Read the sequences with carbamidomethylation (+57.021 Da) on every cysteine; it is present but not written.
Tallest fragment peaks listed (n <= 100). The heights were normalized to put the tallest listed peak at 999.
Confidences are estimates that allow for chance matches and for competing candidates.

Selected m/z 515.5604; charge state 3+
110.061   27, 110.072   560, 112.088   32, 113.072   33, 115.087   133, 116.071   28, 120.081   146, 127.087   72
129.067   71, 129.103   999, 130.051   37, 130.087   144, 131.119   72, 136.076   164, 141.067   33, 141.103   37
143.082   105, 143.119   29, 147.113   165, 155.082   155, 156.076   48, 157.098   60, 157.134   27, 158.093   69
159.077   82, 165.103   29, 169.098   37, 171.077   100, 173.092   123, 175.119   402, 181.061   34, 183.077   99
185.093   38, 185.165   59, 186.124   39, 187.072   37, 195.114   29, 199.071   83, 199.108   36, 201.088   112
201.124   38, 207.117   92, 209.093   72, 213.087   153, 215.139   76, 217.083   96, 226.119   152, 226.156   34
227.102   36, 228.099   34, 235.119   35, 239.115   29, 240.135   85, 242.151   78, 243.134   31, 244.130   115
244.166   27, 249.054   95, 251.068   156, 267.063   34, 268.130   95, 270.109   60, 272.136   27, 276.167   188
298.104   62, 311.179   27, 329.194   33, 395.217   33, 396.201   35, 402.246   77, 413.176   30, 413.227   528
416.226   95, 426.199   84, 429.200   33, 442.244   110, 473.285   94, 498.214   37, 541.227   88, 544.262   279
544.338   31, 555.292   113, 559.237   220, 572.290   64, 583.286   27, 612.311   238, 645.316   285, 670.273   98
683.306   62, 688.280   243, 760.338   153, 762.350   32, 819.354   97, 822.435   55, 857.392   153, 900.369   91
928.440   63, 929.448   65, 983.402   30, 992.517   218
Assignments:
- y1, 175.12
- y2, 276.17
- y3, 413.23
- y3 2+, 207.12
- y4, 544.26
- y5, 645.32
- y6, 760.34
- y7, 857.39
- y7 2+, 429.20
- b2, 173.09
- b5, 559.24
- b6, 688.28
- b8, 900.37
- y1-NH3, 158.09
- y3-H2O, 395.22
- y3-NH3, 396.20
- b2-H2O, 155.08
- b3-H2O, 270.11
- b5-H2O, 541.23
- b6-H2O, 670.27
- b9-H2O, 983.40
- imm. H, 110.07
- imm. R-NH3, 112.09
Candidate: ATDRDEPDTMHTR (confidence 0.90)
Modifications: none
Elemental formula: C60H97N21O25S
Mass error: -5.9 ppm
From protein: Desmocollin-3 (DSC3, Q14574)
Protein's organism: Homo sapiens
Measured neutral mass: 1543.659 Da

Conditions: The sample is from Homo sapiens. Sample conditions: material: colon mucosa biopsy (sigmoid); clinical group: healthy control; method: nanoLC C18, Q Exactive Plus, positive DDA, label-free. Precursors were fragmented using HCD.